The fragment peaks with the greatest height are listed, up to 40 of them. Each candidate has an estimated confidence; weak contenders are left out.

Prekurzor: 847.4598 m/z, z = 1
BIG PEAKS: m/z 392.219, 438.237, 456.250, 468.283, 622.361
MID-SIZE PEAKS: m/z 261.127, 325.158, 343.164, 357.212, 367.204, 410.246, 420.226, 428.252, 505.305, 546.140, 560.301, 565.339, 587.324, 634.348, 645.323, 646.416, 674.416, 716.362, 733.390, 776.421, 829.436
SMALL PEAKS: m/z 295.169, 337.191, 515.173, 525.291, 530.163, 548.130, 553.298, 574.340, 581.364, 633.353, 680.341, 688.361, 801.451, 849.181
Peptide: APSSLPYL (95%)
Modifications: none
Formula: C40H62N8O12
Monoisotopic mass: 846.4487 Da
Error: +4.5 ppm
Matched intensity: 53%
Bond coverage: 5 of 7
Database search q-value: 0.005
Source protein: Dual specificity protein phosphatase 4 (DUSP4, Q13115)
Species: Homo sapiens
Precursor neutral mass: 846.453 Da
Order not fixed by the main ion series: P2-S4
Ion assignments:
295.169	y2
392.219	y3
505.305	y4
776.421	y7
343.164	b4
456.250	b5
553.298	b6
716.362	b7
325.158	b4-H2O
438.237	b5-H2O
428.252	a5
688.361	a7
829.436	p-H2O
261.127	internal PY
645.323	internal PSSLPY

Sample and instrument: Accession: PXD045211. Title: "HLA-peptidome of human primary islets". Origin (species): Homo sapiens. The peptides went into the measurement without being digested by a protease. Data were collected on timsTOF SCP.